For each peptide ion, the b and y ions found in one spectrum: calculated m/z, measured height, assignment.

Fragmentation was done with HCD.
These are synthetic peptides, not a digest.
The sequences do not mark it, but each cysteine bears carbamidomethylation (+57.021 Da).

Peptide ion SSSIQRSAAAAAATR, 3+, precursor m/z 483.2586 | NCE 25
175.071 15 b2
175.119 2 y1
245.143 4 y5++
262.103 2 b3
276.167 3 y2
280.661 4 y6++
316.180 3 y7++
347.204 20 y3
373.693 3 b7++
395.214 7 y9++
409.212 4 b8++
418.241 40 y4
444.730 10 b9++
473.265 7 y10++
480.249 10 b10++
489.278 39 y5
515.767 7 b11++
537.294 38 y11++
551.286 2 b12++
560.315 27 y6
593.836 23 y12++
631.352 22 y7
637.352 100 y13++
659.347 2 b6
680.868 11 y14++
702.389 3 y8
746.379 2 b7
789.421 2 y9
817.416 9 b8
888.453 12 b9
959.490 7 b10

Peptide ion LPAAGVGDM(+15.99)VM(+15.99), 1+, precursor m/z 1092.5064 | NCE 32
166.053 31 y1
211.144 23 b2
265.122 66 y2
282.181 28 b3
353.218 26 b4
410.240 52 b5
412.157 33 y3
509.308 100 b6
527.184 12 y4
566.330 20 b7
584.205 42 y5
681.357 90 b8
683.274 19 y6
740.295 50 y7
811.332 29 y8
828.392 49 b9
882.370 7 y9
927.460 43 b10
979.422 31 y10

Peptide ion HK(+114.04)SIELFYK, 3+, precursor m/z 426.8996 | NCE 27
147.113 34 y1
190.606 3 b2++
229.126 6 y3++
234.122 2 b3++
285.668 11 y4++
290.664 5 b4++
310.176 85 y2
355.185 11 b5++
380.204 11 b2
406.731 1 y6++
411.727 3 b6++
457.245 93 y3
467.236 7 b3
570.329 100 y4
580.320 15 b4
699.371 61 y5
709.363 26 b5
812.455 4 y6
822.447 6 b6
899.487 15 y7
969.515 3 b7

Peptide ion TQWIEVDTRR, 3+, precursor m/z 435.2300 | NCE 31
175.119 17 y1
216.638 36 y3++
230.114 21 b2
323.685 11 y5++
388.206 19 y6++
416.193 2 b3
432.268 10 y3
444.749 34 y7++
529.277 12 b4
537.788 100 y8++
547.295 4 y4
601.817 5 y9++
646.363 4 y5
757.388 4 b6
775.406 6 y6
888.490 1 y7

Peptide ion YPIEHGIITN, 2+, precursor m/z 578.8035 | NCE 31
133.061 81 y1
234.108 100 y2
261.123 10 b2
347.193 9 y3
349.169 6 b6++
374.207 3 b3
405.711 19 b7++
462.253 9 b8++
497.272 11 y9++
503.250 4 b4
512.777 8 b9++
640.309 9 b5
654.357 3 y6
697.330 19 b6
810.414 63 b7
896.484 8 y8
923.499 39 b8
993.536 7 y9
1024.546 5 b9

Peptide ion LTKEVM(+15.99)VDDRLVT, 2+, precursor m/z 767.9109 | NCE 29
120.066 4 y1
215.139 15 b2
219.134 4 y2
343.234 16 b3
472.277 59 b4
488.319 23 y4
571.345 26 b5
602.306 25 b10++
603.346 44 y5
658.848 47 b11++
660.845 100 y11++
708.382 82 b12++
711.369 37 y12++
718.380 41 b6
817.449 40 b7
932.476 10 b8
964.477 51 y8
1047.503 4 b9
1063.545 46 y9
1192.588 45 y10
1203.604 3 b10
1316.688 3 b11
1320.683 10 y11
1421.730 1 y12

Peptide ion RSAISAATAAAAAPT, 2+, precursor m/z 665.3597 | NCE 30
217.118 100 y2
288.155 8 y3
379.711 2 b8++
415.230 10 b9++
450.749 44 b10++
486.267 34 b11++
521.786 9 b12++
586.331 2 b6
657.368 2 b7
758.416 2 b8
829.453 4 b9
900.490 6 b10
971.527 6 b11
1042.564 12 b12
1113.601 63 b13

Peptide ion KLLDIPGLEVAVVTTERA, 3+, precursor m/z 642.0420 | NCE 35
242.186 2 b2
246.156 11 y2
338.685 2 y6++
355.270 4 b3
375.199 13 y3
425.773 6 b8++
470.297 8 b4
476.246 34 y4
490.295 23 b9++
539.829 16 b10++
575.348 11 b11++
577.294 100 y5
583.381 30 b5
624.882 2 b12++
676.362 90 y6
737.456 19 b7
775.431 48 y7
846.468 36 y8
850.540 16 b8
945.536 7 y9
979.582 49 b9
1074.579 2 y10
1078.651 7 b10
1149.688 13 b11
1248.756 3 b12

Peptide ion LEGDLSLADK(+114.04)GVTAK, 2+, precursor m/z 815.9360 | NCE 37
147.113 48 y1
218.150 34 y2
243.134 100 b2
300.155 30 b3
319.198 54 y3
415.182 74 b4
418.266 12 y4
475.287 68 y5
615.298 8 b6
717.425 75 y6
832.452 52 y7
903.489 98 y8
1016.573 47 y9
1103.605 74 y10
1216.690 12 y11
1388.738 18 y13

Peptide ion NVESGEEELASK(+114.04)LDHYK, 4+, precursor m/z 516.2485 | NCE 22
147.113 4 y1
214.119 30 b2
310.176 3 y2
338.177 1 y5++
343.161 11 b3
359.189 2 y8+++
396.884 9 y9+++
430.193 3 b4
439.898 2 y10+++
447.235 4 y3
459.246 5 y6++
482.912 7 y11+++
487.215 6 b5
502.762 33 y7++
538.280 100 y8++
544.934 6 y13+++
562.262 5 y4
573.944 15 y14+++
594.822 85 y9++
616.257 21 b6
616.958 18 y15+++
649.981 7 y16+++
659.344 67 y10++
675.346 4 y5
723.865 52 y11++
745.300 10 b7
788.386 5 y12++
816.897 10 y13++
860.413 6 y14++
874.342 18 b8
1004.516 2 y7

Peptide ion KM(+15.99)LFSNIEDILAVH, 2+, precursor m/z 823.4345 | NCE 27
156.077 100 y1
255.145 31 y2
276.138 9 b2
326.182 20 y3
389.222 6 b3
439.266 10 y4
536.290 7 b4
547.763 7 b9++
552.350 11 y5
604.305 14 b10++
623.322 2 b5
660.847 11 b11++
667.377 5 y6
696.366 10 b12++
737.365 3 b6
745.900 3 b13++
759.387 9 y13++
796.420 9 y7
850.449 6 b7
909.504 3 y8
979.492 2 b8
1023.547 4 y9
1094.519 10 b9
1110.579 11 y10
1207.603 6 b10
1257.647 7 y11
1320.687 5 b11
1370.731 6 y12
1391.724 7 b12
1490.792 8 b13

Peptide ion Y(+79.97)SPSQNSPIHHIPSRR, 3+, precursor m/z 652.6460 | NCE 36
175.119 28 y1
258.156 9 y4++
314.698 3 y5++
331.069 5 b2
383.228 8 y6++
451.757 8 y7++
515.305 20 y4
556.825 31 y9++
600.341 30 y10++
657.363 55 y11++
721.392 43 y12++
764.908 100 y13++
813.435 50 y14++
856.951 3 y15++

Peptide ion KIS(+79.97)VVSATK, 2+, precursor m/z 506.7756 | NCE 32
147.113 100 y1
242.186 69 b2
248.160 77 y2
319.198 29 y3
406.230 77 y4
409.185 3 b3
505.298 49 y5
508.253 3 b4
604.366 49 y6
607.321 11 b5
694.354 9 b6
765.391 11 b7
771.365 43 y7
866.438 6 b8
884.449 9 y8

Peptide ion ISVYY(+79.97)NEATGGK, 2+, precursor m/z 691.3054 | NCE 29
147.113 2 y1
201.123 28 b2
204.134 3 y2
261.156 12 y3
300.192 6 b3
362.203 12 y4
433.241 11 y5
463.255 1 b4
541.713 62 y9++
562.283 6 y6
591.247 53 y10++
634.763 11 y11++
676.326 19 y7
919.356 53 y8
1082.419 100 y9
1181.487 29 y10
1268.520 30 y11